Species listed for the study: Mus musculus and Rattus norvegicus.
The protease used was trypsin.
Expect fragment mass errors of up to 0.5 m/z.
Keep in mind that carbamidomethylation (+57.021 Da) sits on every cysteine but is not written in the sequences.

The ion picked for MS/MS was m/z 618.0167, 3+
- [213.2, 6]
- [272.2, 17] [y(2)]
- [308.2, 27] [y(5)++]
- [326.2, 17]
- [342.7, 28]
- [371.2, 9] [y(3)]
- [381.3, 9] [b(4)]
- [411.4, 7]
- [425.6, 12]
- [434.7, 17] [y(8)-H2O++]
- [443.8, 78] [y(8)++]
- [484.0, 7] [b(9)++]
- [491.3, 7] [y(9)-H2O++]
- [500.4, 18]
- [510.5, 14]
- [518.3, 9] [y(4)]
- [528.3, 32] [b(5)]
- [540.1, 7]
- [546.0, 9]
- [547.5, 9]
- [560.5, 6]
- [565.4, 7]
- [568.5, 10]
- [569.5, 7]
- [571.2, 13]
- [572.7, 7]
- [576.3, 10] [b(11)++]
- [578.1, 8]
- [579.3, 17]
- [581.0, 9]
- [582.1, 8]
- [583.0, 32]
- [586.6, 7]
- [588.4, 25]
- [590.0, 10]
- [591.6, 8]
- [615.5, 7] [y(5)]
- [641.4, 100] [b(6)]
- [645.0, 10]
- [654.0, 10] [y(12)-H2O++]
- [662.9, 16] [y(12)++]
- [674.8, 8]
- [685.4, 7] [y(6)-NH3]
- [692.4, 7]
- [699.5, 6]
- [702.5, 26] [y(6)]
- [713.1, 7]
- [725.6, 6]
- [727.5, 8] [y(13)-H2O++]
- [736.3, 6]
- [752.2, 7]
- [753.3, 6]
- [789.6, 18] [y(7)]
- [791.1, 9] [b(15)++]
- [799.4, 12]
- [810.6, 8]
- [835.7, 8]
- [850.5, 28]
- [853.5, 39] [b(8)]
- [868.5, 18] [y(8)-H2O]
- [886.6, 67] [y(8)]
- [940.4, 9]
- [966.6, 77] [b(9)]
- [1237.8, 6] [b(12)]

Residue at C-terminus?
That is arginine (R).

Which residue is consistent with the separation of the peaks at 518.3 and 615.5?
Taking the difference yields 97.2, in agreement with proline (P), residue mass 97.1.

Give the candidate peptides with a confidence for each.
PGLLFLPDLPSSPFVPR
Match confidence: high
Also possible: none

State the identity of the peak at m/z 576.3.
At m/z 576.3 the ion is b(11)++, which denotes the first 11 residues (PGLLFLPDLPS), charge 2+.

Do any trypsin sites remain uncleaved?
None were missed.

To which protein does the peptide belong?
Aspartate beta-hydroxylase domain-containing protein 1 (Asphd1, Q2TA57, Mus musculus), residues 157 to 173 (not unique: other genes encoding it, 2).

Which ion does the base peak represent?
Assignment for m/z 641.4: b(6), i.e. the first 6 residues (PGLLFL), charge 1+.